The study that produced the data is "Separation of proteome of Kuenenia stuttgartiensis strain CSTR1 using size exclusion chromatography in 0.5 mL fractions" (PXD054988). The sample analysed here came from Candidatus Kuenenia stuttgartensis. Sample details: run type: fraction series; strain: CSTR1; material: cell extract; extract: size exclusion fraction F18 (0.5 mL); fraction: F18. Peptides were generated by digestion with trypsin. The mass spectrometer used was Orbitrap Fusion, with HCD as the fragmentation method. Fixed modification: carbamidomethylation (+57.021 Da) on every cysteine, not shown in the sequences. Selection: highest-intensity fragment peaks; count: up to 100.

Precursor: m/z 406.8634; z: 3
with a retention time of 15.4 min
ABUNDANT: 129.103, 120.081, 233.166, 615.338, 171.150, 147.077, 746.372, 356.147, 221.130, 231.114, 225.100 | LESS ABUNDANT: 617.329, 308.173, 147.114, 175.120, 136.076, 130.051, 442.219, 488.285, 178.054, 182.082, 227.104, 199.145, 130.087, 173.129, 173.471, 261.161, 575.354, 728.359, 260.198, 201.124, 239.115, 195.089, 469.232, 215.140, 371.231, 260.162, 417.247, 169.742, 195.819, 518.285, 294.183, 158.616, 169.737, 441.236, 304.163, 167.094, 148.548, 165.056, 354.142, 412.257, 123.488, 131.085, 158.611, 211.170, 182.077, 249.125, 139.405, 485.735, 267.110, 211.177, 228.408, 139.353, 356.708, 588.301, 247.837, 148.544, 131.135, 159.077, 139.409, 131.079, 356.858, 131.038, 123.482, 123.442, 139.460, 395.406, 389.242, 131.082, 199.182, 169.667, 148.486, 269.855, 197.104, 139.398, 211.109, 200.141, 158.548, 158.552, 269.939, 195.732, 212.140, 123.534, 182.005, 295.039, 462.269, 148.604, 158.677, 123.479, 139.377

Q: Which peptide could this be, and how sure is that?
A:
#1 TFSHEEAIER | confident

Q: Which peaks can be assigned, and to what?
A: F immonium = 120.081, y1 = 175.120, a2 = 221.130, b2-H2O = 231.114, b2 = 249.125, y2 = 304.163, internal-SHE = 354.142, y3 = 417.247, y7++ = 442.219, y8++ = 485.735, y4 = 488.285, y5 = 617.329, y6-H2O = 728.359, y6 = 746.372

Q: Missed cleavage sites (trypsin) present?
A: Count: 0.

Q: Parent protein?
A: Uncharacterized protein (KsCSTR_28710, A0A2C9CJV6, Kuenenia stuttgartiensis), residues 46 to 55.

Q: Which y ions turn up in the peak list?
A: y1, y2, y3, y4, y5, y6, y7 and y8.

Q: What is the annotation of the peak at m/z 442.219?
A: Ion y7++ is the peak at m/z 442.219: the last 7 residues (HEEAIER), charge 2+.